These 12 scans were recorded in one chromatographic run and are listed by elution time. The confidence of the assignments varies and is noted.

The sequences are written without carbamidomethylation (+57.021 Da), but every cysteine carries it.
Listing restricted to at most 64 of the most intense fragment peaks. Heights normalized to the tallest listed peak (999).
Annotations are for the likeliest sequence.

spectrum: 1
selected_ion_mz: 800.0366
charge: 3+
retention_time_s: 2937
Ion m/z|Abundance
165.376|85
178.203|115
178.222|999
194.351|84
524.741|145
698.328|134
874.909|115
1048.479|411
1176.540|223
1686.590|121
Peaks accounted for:
1048.479: y9
1176.540: y11
524.741: y9²⁺
874.909: y15²⁺
Best hit: GASSAYLENSK(+114.04)GAPNNSCSEIK
Confidence: weak, 60%
Runners-up: something else (weak, 40%)

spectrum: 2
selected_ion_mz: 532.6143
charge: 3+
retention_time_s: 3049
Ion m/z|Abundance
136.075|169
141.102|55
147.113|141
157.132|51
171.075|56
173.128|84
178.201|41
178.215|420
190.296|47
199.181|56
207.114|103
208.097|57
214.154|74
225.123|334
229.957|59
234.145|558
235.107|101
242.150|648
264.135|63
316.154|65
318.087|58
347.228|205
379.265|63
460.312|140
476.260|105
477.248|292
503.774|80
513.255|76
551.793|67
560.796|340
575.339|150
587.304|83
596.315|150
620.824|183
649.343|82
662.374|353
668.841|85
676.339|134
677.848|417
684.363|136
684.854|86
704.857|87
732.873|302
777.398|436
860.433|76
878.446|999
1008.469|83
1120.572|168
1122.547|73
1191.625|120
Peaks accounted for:
878.446: y8
242.150: b2
234.145: y2
777.398: y7
677.848: y11²⁺
662.374: y6
560.796: y9²⁺
225.123: b2-NH3
732.873: y12-H2O²⁺
477.248: internal-YAK(+114.04)
347.228: y3
136.075: Y immonium
575.339: y5
596.315: y10²⁺
147.113: y1
460.312: y4
1191.625: y10
207.114: internal-YA-CO
235.107: internal-YA
668.841: y11-H2O²⁺
587.304: y10-H2O²⁺
860.433: y8-H2O
214.154: a2
551.793: y9-H2O²⁺
Best hit: IQYAK(+114.04)TDSDIISK
Confidence: very strong, 99%
Error: +0.5 ppm
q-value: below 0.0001
Organism: Homo sapiens

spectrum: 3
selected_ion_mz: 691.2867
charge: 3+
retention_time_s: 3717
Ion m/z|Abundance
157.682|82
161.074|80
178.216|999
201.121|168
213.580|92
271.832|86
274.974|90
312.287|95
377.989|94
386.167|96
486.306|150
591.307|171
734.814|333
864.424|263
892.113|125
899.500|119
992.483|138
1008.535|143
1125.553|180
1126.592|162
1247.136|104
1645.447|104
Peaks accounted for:
734.814: y11²⁺
864.424: y6
591.307: y4
201.121: a2
Best hit: LDMEDPSCEMCLSK(+114.04)DK
Confidence: weak, 55%
Runners-up: LDMEDPSCEMCLSKDK(+114.04) (very weak, 5%); something else (weak, 40%)
Localization is not certain.

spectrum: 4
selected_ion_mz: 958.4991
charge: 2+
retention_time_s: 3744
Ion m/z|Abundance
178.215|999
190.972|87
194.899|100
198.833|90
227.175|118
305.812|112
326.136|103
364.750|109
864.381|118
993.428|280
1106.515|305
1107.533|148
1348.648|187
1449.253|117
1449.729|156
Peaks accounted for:
1106.515: y9
993.428: y8
1348.648: y10
864.381: y7
227.175: b2
Best hit: LIQNVK(+114.04)IENESDMIR
Confidence: strong, 90%
Error: +0.2 ppm
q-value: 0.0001
Organism: Homo sapiens

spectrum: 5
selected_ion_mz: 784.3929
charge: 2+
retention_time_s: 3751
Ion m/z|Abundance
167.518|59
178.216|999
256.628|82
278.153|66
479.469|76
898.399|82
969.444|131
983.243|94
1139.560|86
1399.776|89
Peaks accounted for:
969.444: y7
1139.560: y9
898.399: y6
Best hit: ISDLGLACDFSK(+114.04)K
Confidence: strong, 85%
Runners-up: ISDLGLACDFSKK(+114.04) (very weak, 5%)
Localization is not certain.
Error: +0.0 ppm
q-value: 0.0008

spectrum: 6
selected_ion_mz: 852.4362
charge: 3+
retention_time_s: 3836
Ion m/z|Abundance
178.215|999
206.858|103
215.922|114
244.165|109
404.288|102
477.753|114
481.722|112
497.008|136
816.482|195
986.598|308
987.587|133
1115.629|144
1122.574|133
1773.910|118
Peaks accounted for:
986.598: y10
816.482: y8
1115.629: y11
244.165: y2
Best hit: (+42.01)-AAQK(+114.04)DQQKDAEAEGLSGTTLLPK
Confidence: very weak, 30%
Runners-up: (+42.01)-AAQKDQQK(+114.04)DAEAEGLSGTTLLPK (very weak, 30%); something else (weak, 40%)
Localization is not certain.

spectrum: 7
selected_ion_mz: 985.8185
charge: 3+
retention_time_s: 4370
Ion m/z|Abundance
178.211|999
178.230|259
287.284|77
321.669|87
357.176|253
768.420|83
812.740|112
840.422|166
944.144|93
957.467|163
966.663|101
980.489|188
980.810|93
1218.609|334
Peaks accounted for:
1218.609: y22²⁺
357.176: b3
980.489: y10-H2O
840.422: y8
Best hit: QDLYPALK(+114.04)GVNTVFHCASPPPSSNNK
Confidence: weak, 60%
Runners-up: something else (weak, 40%)

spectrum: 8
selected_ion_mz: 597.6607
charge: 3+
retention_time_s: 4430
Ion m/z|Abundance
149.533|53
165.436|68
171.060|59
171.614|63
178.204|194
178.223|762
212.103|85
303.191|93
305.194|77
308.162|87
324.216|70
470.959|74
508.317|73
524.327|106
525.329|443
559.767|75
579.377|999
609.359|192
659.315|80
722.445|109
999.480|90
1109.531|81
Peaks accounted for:
609.359: y5
722.445: y6
212.103: b2
508.317: y4
Best hit: NPSIK(+114.04)SAEQLTTFLK
Confidence: strong, 90%
Error: +1.6 ppm
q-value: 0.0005
Organism: Homo sapiens

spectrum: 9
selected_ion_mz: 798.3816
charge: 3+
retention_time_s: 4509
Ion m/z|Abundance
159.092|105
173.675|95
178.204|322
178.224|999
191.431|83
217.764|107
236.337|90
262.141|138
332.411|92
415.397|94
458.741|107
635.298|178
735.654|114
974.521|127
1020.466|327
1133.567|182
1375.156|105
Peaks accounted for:
1020.466: y8
1133.567: y9
635.298: y5
262.141: y2
159.092: W immonium
Best hit: NAIK(+114.04)TSEESWIEQQMLEDK
Confidence: weak, 60%
Runners-up: something else (weak, 40%)

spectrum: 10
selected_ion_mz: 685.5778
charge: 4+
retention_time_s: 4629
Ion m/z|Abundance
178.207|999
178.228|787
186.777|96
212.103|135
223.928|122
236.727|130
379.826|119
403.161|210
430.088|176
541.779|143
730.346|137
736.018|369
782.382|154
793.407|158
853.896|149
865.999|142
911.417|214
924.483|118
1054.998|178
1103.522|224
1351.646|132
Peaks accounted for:
736.018: y17³⁺
1103.522: y17²⁺
911.417: y6
403.161: b3-H2O
1054.998: y16²⁺
782.382: y5
730.346: y11-NH3²⁺
Best hit: EQYIPNEEFLHSDLLEDSK(+114.04)YR
Confidence: weak, 60%
Runners-up: something else (weak, 40%)

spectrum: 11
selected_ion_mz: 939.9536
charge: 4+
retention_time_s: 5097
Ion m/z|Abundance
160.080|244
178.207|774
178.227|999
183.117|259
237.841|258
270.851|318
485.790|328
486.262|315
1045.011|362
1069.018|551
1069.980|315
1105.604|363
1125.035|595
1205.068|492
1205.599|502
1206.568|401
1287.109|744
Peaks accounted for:
1125.035: y19²⁺
1205.068: y20²⁺
1105.604: y9
486.262: b4
Best hit: KEDIQK(+114.04)ETVYCLNDDDETEVLKEDIIQGFR
Confidence: very weak, 35%
Runners-up: K(+114.04)EDIQKETVYCLNDDDETEVLKEDIIQGFR (very weak, 25%); something else (weak, 40%)
Localization is not certain.

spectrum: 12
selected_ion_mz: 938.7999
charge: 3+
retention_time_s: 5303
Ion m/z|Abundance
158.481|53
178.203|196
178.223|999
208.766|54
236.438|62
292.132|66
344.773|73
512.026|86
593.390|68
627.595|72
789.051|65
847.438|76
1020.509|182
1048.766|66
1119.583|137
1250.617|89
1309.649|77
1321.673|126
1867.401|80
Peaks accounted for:
1020.509: y9
1119.583: y10
1321.673: y12
1250.617: y11
Best hit: LK(+114.04)TSTSNVEQYQAMVTSLEESLNK
Confidence: weak, 60%
Runners-up: something else (weak, 40%)

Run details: Organism: Homo sapiens. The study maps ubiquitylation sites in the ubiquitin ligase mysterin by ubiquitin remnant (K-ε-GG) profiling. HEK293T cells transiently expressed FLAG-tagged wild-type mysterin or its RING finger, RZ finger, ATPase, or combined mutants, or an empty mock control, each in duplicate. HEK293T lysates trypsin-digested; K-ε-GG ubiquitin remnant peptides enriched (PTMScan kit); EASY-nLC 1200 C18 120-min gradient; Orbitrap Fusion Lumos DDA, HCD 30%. Recorded for this sample: strain: HEK293T; material: cells; extract: K-ε-GG ubiquitin remnant peptide enrichment. Enzyme used for proteolysis: trypsin. The fragmentation method was HCD, and the measurements were made on Orbitrap Fusion Lumos.